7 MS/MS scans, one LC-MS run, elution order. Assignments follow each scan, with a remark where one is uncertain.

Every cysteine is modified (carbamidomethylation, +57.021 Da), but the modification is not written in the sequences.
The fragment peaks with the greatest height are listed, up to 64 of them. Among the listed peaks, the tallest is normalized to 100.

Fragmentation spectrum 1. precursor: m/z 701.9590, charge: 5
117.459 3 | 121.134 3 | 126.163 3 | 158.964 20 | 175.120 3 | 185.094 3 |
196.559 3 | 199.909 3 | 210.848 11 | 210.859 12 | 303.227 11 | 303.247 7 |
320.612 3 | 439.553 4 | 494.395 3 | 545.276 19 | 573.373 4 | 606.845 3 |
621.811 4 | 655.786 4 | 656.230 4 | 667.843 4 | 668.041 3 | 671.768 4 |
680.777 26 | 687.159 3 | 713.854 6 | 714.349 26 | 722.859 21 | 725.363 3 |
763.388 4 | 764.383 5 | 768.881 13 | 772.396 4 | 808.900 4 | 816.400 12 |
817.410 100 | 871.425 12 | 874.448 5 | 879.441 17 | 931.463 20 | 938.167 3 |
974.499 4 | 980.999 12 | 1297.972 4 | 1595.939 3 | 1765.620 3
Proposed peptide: QLVCHGHITVNGQVVDIPSYQCRPGDIVSVR with an M+2 precursor
Est. probability: 0.90
Ions assigned:
y14 2+ 817.410
b13-NH3 2+ 714.349
b13 2+ 722.859
y16 2+ 931.463
y14 3+ 545.276
b16 2+ 879.441
y13 2+ 768.881
y17 2+ 980.999
b13-H2O 2+ 713.854
b14-H2O 2+ 763.388
y5 573.373
b14 2+ 772.396
b11-NH3 2+ 621.811
b12 3+ 439.553
y14-NH3 2+ 808.900
y1 175.120
y12 2+ 725.363
internal-PS 185.094

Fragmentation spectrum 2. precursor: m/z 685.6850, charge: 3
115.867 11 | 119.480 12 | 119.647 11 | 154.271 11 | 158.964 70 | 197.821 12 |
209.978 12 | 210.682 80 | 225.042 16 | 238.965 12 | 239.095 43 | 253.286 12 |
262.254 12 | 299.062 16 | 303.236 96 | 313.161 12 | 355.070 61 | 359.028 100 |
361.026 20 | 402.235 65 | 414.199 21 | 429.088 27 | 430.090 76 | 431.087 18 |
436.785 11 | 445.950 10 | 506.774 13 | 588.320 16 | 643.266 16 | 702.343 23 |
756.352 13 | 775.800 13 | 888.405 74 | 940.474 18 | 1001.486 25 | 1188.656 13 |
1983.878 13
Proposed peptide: PQSESNIALLIDADNAPASK with an M+1 precursor
Est. probability: 0.90
Ions assigned:
y9 888.405
y4 402.235
y10 1001.486
y7 702.343
b9 940.474
b6 643.266
b7 756.352

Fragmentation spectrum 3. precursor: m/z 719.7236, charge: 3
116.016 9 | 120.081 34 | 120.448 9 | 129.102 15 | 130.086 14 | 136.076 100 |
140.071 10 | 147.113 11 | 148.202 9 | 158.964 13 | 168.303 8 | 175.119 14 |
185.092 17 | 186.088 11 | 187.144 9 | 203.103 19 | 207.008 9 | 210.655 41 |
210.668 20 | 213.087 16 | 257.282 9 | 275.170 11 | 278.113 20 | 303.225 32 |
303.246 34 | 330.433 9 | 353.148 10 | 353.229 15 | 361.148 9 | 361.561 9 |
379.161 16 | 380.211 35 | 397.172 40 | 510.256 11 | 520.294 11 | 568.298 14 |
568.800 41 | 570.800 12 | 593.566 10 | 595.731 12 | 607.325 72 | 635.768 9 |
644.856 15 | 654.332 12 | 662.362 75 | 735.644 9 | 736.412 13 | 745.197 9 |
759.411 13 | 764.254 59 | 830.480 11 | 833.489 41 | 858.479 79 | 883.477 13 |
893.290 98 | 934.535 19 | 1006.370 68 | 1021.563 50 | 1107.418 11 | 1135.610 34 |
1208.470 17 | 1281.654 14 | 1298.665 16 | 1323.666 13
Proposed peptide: RPVPPDPVYNSTLLSMTIR with an M+1 precursor
Est. probability: 0.99
Ions assigned:
imm. Y 136.076
b8 858.479
b6 662.362
y5 607.325
b9 1021.563
y7 833.489
b10 2+ iso1 568.800
b7 2+ 380.211
b10 1135.610
internal-YN 278.113
y8 934.535
internal-PD-CO 185.092
y11 1298.665
internal-PD 213.087
b3 353.229
b10 2+ 568.298
y1 175.119
y11-NH3 1281.654
b7 759.411
b12 1323.666
y4 520.294

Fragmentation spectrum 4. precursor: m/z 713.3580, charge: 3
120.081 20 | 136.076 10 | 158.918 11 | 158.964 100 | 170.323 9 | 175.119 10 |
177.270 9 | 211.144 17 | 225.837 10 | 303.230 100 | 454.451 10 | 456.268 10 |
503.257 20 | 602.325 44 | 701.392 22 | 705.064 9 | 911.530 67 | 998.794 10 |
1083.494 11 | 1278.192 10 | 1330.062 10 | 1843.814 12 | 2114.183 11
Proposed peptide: AFSTYNEGENLPLVVGGVDR with an M+1 precursor
Est. probability: 0.90
Ions assigned:
y9 911.530
y6 602.325
y7 701.392
y5 503.257
imm. F 120.081
y1 175.119
y9 2+ 456.268
imm. Y 136.076

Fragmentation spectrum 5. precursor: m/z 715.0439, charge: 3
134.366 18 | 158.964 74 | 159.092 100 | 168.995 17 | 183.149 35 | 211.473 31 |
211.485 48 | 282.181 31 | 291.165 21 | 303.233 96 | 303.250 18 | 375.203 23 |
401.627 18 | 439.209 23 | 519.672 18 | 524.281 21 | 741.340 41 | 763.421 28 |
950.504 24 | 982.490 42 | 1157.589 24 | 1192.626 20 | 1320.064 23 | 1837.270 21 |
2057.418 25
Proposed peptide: KM[+15.9949]LGGFLWPLAAVGEYTSGK with an M+2 precursor
Est. probability: 0.90
Ions assigned:
imm. W 159.092
y10 982.490
y7 741.340
internal-PLA 282.181
b7 763.421
internal-LGGF 375.203
y3 291.165
y12 1192.626

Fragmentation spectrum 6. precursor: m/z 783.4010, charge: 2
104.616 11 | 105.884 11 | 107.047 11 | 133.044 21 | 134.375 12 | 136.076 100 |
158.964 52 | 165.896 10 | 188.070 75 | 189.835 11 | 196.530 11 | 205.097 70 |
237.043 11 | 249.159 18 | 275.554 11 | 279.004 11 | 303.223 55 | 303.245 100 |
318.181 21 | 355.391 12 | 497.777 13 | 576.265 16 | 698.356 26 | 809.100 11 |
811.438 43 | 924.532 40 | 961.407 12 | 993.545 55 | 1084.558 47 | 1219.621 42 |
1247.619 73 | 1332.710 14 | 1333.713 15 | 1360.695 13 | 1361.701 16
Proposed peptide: RQGIGGEILCYIW with an M+1 precursor
Est. probability: 0.99
Ions assigned:
imm. Y 136.076
b11 1247.619
y1 205.097
b10 1084.558
b8 811.438
a11 1219.621
b9 924.532
b7 698.356
imm. C(cam) 133.044
y2 318.181
b12 iso1 1361.701
a12 iso1 1333.713
a12 1332.710
b12 1360.695

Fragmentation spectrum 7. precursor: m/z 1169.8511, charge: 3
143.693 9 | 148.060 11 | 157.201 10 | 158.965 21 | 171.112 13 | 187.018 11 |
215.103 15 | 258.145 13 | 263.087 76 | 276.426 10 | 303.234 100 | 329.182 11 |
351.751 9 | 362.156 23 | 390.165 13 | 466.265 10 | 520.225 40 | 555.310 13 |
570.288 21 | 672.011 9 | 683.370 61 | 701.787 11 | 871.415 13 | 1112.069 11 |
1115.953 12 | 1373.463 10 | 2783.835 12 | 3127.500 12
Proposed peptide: LAEAQGIPYEPPTSVDDTDDEEDESLAVSAVDE with an M+1 precursor
Est. probability: 0.60
Ions assigned:
y2 263.087
b7 683.370
y5 520.225
y3 362.156
b6 570.288
internal-VD 215.103
internal-AVS 258.145
internal-GI 171.112
internal-PYE 390.165
y1 148.060
internal-AVSA 329.182

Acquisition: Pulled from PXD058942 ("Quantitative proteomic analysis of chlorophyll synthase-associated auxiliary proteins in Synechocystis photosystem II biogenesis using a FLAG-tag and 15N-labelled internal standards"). Derived from Synechocystis sp. PCC 6803. The study examines how chlorophyll synthase (ChlG) associates with Ycf39 and the high-light-inducible proteins HliC and HliD during photosystem II biogenesis in Synechocystis. FLAG-tagged ChlG complexes were pulled down from thylakoid membranes and quantified by mass spectrometry against 15N-labelled artificial protein standards. The deposited runs are two replicate pulldowns from the HliC knock-out strain after a shift to high light. Sample details: strain: FLAG-ChlG/ΔchlG/ΔhliC; genotype: FLAG-tagged ChlG, chlG deletion, hliC knockout; material: thylakoid membranes; treatment: high light (300 µmol photons m-2 s-1); time: 2 h high light; medium: BG11; extract: anti-FLAG pulldown of FLAG-ChlG complexes. Proteins were subjected to digestion with trypsin. Instrument = Q Exactive HF.